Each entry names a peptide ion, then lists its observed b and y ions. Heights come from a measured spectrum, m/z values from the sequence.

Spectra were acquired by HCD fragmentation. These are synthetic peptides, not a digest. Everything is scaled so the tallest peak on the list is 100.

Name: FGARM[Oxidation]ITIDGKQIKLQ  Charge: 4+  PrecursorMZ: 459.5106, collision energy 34
147.076	100	y1+
205.097	23	b2+
216.621	3	b4++
260.160	50	y2+
290.139	10	b5++
315.203	2	y5++
346.681	3	b6++
379.250	9	y6++
388.255	52	y3+
397.205	9	b7++
407.761	45	y7++
453.747	1	b8++
465.274	16	y8++
483.262	1	b13+++
501.340	39	y4+
520.636	1	y13+++
521.816	9	y9++
544.315	6	y14+++
563.322	25	y15+++
563.655	20	b15+++
572.340	5	y10++
579.271	9	b5+
629.398	30	y5+
667.848	1	b12++
692.355	6	b6+
702.400	3	y12++
724.390	1	b13++
757.493	3	y6+
793.403	7	b7+
814.515	8	y7+
906.487	1	b8+
929.541	11	y8+
1021.514	1	b9+
1042.625	2	y9+
1078.535	1	b10+

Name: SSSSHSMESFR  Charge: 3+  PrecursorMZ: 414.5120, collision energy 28
175.071	31	b2+
175.119	17	y1+
322.187	5	y2+
409.219	21	y3+
447.200	65	y7++
490.716	29	y8++
534.232	100	y9++
538.262	19	y4+
577.748	77	y10++
669.302	21	y5+
756.334	48	y6+
893.393	7	y7+

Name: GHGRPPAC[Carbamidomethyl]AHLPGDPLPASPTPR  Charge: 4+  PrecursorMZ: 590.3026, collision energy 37
175.119	21	y1+
195.088	5	b2+
272.172	14	y2+
363.201	15	y7++
408.210	7	b4+
470.272	19	y4+
475.226	21	b14+++
505.263	4	b5+
509.276	4	y15+++
521.243	51	b10++
557.304	34	y5+
577.785	46	b11++
628.341	25	y6+
712.336	56	b14++
725.394	100	y7+
760.862	13	b15++
763.410	14	y15++
817.404	5	b16++
904.421	12	b9+
1041.479	7	b10+
1154.564	15	b11+

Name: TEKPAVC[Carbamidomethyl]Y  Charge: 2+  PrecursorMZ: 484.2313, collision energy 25
182.081	63	y1+
231.098	28	b2+
313.679	6	b6++
342.112	88	y2+
359.193	4	b3+
393.694	33	b7++
441.180	4	y3+
456.245	1	b4+
527.282	10	b5+
609.270	19	y5+
626.351	100	b6+
737.365	63	y6+
786.381	55	b7+
866.408	10	y7+

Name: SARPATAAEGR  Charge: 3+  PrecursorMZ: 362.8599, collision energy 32
158.092	23	b3++
159.076	6	b2+
175.119	64	y1+
181.095	4	y3++
232.140	75	y2+
252.132	6	y5++
361.183	67	y3+
412.230	4	b4+
432.220	100	y4+
464.752	4	y9++
483.267	41	b5+
503.257	47	y5+
584.315	34	b6+
604.305	7	y6+
655.352	19	b7+
726.389	4	b8+
772.395	4	y8+

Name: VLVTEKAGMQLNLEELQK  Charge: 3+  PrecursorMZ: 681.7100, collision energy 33
147.113	45	y1+
213.160	100	b2+
275.171	13	y2+
388.255	8	y3+
517.298	9	y4+
529.289	10	b10++
646.341	30	y5+
759.425	21	y6+
828.437	9	b15++
866.451	12	y15++
873.468	40	y7+
915.985	27	y16++
986.552	22	y8+
1114.610	9	y9+
1373.709	11	y12+

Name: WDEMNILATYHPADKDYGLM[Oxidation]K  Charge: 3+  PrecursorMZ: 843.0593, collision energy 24
147.113	6	y1+
294.148	5	y2+
302.114	30	b2+
431.156	29	b3+
464.254	3	y4+
562.197	8	b4+
577.282	9	y10++
627.317	11	y5+
645.811	3	y11++
676.240	4	b5+
727.343	3	y12++
742.344	2	y6+
777.867	10	y13++
789.324	6	b6+
813.385	21	y14++
869.927	69	y15++
870.439	100	y7+
926.469	19	y16++
983.491	23	y17++
1049.011	18	y18++
1056.503	2	y9+
1113.532	20	y19++
1153.556	15	y10+
1171.046	12	y20++
1191.032	6	b20++
1965.974	3	y17+

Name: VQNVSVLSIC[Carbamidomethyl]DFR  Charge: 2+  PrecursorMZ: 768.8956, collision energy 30
175.119	4	y1+
228.134	46	b2+
322.187	24	y2+
342.177	52	b3+
437.214	4	y3+
441.246	11	b4+
528.278	4	b5+
597.245	12	y4+
627.346	1	b6+
710.329	13	y5+
740.430	1	b7+
797.361	40	y6+
910.445	57	y7+
1009.514	23	y8+
1096.546	100	y9+
1195.614	19	y10+
1309.657	46	y11+

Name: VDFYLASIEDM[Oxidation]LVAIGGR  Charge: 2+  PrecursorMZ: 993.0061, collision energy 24
175.119	2	y1+
215.103	1	b2+
232.140	7	y2+
289.162	100	y3+
362.171	9	b3+
402.246	27	y4+
473.283	64	y5+
525.234	12	b4+
572.352	11	y6+
638.318	20	b5+
674.350	1	y13++
685.436	5	y7+
709.356	26	b6+
730.893	5	y14++
796.388	8	b7+
812.424	4	y15++
832.471	6	y8+
885.958	3	y16++
909.472	8	b8+
947.498	20	y9+
1038.514	5	b9+
1076.541	61	y10+
1153.541	2	b10+
1189.625	21	y11+
1276.657	42	y12+
1300.577	3	b11+
1347.694	34	y13+
1413.661	7	b12+
1460.778	8	y14+
1512.729	11	b13+
1583.766	6	b14+
1696.850	5	b15+

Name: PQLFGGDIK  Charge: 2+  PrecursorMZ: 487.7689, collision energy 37
147.113	56	y1+
226.119	100	b2+
260.197	68	y2+
318.671	1	y6++
339.203	30	b3+
375.224	4	y3+
432.245	7	y4+
489.267	31	y5+
636.335	39	y6+
715.341	8	b7+
749.419	36	y7+
877.478	8	y8+